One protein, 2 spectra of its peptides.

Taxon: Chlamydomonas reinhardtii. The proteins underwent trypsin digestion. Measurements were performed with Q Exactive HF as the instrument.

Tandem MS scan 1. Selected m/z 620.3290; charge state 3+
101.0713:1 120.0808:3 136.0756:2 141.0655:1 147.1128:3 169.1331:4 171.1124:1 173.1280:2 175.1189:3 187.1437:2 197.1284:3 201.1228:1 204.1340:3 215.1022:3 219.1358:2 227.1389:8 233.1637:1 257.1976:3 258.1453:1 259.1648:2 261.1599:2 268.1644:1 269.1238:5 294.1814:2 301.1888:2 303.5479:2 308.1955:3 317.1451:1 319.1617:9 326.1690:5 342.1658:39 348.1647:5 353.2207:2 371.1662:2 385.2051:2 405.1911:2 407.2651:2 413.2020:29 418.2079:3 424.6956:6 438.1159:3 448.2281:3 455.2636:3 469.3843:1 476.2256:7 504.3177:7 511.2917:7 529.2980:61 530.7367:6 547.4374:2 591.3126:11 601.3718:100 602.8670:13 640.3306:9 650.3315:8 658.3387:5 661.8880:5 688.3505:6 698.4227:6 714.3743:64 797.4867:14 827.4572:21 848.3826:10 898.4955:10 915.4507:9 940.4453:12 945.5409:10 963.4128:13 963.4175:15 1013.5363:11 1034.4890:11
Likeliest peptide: [-17.0265]-QVHGAKEDDVPVPPLFK
Assignment confidence: secure
Ions assigned: Imm-Q 101.0713, Imm-F 120.0808, y1 147.1128, y3^2 204.1340, y2 294.1814, y5^2 301.1888, int PPL 308.1955, b3 348.1647, b4 405.1911, y3 407.2651, b8^2 424.6956, a5 448.2281, int PPLF 455.2636, b5 476.2256, y4 504.3177, y5 601.3718, y7 797.4867, b8 848.3826, b9 963.4175

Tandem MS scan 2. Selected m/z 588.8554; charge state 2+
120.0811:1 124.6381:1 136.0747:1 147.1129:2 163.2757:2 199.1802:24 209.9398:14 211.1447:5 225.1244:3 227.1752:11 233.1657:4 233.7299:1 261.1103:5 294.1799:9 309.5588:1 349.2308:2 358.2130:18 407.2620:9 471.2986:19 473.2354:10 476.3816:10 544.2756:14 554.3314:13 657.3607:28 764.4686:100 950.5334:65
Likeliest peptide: ILADPLFLFK
Assignment confidence: secure
Ions assigned: Imm-F 120.0811, y1 147.1129, a2 199.1802, int PL 211.1447, b2 227.1752, y2 294.1799, int PLF 358.2130, y3 407.2620, int PLFL 471.2986, int DPLF 473.2354, y4 554.3314, y6 764.4686, y8 950.5334

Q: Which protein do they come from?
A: Uncharacterized protein (CHLRE_02g141100v5, A8J0N1).

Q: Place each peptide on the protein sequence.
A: ILADPLFLFK (181-190), QVHGAKEDDVPVPPLFK (320-336).

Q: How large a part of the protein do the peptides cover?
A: The sequence coverage is 27 of 404 residues, equal to 7%.